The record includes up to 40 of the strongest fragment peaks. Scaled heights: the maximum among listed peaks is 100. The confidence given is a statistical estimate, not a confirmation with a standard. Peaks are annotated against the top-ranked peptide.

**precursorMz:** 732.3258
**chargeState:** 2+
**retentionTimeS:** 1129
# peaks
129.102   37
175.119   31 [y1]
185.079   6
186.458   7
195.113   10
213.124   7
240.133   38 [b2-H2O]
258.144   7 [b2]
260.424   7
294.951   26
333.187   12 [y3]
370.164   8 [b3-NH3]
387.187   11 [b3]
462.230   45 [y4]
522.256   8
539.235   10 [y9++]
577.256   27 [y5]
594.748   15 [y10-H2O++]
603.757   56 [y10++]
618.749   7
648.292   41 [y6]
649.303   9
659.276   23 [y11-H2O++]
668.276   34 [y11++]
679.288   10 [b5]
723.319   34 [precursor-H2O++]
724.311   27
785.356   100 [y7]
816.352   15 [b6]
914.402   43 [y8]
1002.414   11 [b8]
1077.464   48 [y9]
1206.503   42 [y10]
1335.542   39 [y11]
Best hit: KEQ[+0.9840]YEHADEASR, 0.99
Chemical formula: C60H90N18O25
Backbone bonds with an ion: 10 of 11
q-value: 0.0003
Organism: Homo sapiens
Measured neutral mass: 1462.637 Da
Residues the ladder does not order: A10-S11

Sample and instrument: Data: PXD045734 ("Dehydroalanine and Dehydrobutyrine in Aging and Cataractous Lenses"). Sample origin: Homo sapiens. Sample conditions: material: lens fiber cells; extract: urea-insoluble fraction; lens region: inner nucleus. Proteolytic enzyme: trypsin. These are HCD spectra acquired on Q Exactive.